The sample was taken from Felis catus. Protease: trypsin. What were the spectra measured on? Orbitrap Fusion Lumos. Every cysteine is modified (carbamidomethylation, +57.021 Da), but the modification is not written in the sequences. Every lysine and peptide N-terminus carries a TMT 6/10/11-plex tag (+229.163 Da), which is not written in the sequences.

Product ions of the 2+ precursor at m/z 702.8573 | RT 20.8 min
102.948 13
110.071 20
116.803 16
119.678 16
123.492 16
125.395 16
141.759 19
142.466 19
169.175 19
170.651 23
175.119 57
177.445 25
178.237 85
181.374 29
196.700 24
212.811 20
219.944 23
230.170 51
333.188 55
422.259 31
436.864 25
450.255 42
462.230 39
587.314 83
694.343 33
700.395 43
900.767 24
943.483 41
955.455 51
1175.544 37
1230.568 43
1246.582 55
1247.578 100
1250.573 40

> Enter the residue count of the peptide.
10 residues in total.

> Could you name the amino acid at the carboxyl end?
Residue: arginine (R).

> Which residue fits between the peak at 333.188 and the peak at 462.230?
The two peaks differ by 129.042; this matches glutamate (E), residue mass 129.043.

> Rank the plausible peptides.
GYHLNEEGTR
Confidence: very high
Alternative assignments: none in contention

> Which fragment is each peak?
175.12: y1, 333.19: y3, 462.23: y4, 955.46: y8, 450.26: b2, 587.31: b3, 700.40: b4, 943.48: b6, 422.26: a2, 694.34: parent-17(2+), 110.07: Imm-H, 230.17: cleaved tag